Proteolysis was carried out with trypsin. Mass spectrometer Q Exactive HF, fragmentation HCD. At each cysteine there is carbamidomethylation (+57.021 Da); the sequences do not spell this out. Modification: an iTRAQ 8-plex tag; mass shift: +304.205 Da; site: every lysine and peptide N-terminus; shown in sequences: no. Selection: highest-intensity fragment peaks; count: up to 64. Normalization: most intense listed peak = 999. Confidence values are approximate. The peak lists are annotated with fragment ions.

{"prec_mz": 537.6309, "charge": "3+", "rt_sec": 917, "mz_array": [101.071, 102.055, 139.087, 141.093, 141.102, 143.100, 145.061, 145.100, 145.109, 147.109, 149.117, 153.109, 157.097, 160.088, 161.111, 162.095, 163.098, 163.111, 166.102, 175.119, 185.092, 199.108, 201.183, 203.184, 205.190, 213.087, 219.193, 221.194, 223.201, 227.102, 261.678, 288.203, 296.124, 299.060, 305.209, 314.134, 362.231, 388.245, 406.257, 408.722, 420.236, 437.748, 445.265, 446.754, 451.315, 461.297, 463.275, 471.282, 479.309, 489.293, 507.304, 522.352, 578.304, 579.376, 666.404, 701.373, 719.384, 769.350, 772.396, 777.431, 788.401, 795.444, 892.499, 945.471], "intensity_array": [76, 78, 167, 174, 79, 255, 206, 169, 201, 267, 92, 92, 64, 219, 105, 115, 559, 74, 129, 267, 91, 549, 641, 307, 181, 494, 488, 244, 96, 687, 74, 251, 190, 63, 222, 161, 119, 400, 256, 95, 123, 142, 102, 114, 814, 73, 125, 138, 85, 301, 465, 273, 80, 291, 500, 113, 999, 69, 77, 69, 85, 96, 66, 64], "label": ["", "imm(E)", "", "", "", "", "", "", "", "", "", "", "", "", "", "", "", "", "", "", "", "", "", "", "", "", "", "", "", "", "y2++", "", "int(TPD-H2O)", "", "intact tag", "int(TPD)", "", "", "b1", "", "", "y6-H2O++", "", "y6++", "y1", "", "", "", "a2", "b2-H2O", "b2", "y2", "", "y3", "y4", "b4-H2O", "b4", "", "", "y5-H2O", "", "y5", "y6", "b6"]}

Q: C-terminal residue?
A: Lysine, symbol K.

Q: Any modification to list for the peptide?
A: The answer is no.

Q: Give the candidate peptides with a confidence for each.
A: {"TTPDPESGAK": "99%"}